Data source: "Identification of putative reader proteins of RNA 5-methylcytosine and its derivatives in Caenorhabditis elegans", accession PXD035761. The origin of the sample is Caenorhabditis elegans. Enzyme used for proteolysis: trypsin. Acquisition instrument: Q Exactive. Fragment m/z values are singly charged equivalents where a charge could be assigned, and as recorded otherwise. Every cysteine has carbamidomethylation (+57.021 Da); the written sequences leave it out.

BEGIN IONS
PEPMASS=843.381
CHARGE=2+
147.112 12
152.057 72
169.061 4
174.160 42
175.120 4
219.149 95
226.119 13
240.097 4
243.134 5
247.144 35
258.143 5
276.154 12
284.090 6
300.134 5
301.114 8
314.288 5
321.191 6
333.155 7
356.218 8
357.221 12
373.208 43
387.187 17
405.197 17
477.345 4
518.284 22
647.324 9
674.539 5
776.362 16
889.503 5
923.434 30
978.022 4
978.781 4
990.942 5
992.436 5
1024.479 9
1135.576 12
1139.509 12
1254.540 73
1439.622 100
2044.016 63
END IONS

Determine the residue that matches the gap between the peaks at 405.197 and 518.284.
The gap comes to 113.087. The residue that fits is leucine or isoleucine (L/I), residue mass 113.084.

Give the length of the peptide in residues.
It contains 14 residues.

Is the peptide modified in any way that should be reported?
No, none to report.

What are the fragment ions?
- 147.112: y1
- 276.154: y2
- 405.197: y3
- 518.284: y4
- 647.324: y5
- 776.362: y6
- 923.434: y7
- 1024.479: y8
- 1139.509: y9
- 1254.540: y10
- 1439.622: y12
- 247.144: b2
- 258.143: y2-H2O
- 387.187: y3-H2O
- 219.149: a2
- 243.134: int. EI
- 301.114: int. GQD
- 333.155: int. FGQ

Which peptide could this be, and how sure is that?
VFGQDDTFEEIEEK [99%]